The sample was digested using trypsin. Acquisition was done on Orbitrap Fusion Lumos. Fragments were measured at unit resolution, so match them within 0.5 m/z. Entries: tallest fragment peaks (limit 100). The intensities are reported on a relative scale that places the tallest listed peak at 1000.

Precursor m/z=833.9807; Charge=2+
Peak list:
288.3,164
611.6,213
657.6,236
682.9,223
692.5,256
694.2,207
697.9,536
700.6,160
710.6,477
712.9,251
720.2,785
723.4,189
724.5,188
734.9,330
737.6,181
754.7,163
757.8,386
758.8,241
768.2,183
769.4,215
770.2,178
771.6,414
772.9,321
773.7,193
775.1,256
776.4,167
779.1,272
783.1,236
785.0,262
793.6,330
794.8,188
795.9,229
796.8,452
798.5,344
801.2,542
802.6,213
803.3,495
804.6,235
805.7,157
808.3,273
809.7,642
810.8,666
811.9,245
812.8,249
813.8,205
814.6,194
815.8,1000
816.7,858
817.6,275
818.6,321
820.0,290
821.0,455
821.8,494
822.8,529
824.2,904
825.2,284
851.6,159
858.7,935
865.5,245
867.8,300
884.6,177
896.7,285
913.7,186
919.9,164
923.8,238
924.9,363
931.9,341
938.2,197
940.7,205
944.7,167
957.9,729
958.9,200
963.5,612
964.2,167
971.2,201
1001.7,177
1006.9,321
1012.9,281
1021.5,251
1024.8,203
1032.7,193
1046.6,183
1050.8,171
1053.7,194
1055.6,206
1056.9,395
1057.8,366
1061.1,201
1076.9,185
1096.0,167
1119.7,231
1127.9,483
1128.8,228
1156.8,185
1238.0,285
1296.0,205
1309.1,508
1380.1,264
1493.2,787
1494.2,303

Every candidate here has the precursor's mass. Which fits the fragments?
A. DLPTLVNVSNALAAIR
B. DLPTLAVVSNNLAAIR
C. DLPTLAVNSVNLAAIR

B - DLPTLAVVSNNLAAIR. b and y ions that find a matching peak: 10 for A, 17 for B and 14 for C.

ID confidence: 99%
What each peak is:
288.3	y(2)
611.6	b(6)
657.6	y(6)
692.5	b(7)-18
710.6	b(7)
720.2	y(14)(2+)
754.7	y(7)-17
771.6	y(7)
809.7	b(8)
858.7	y(8)
896.7	b(9)
957.9	y(9)
958.9	y(9) M+1
1056.9	y(10)
1127.9	y(11)
1128.8	y(11) M+1
1238.0	b(12)
1309.1	b(13)
1380.1	b(14)
1493.2	b(15)
1494.2	b(15) M+1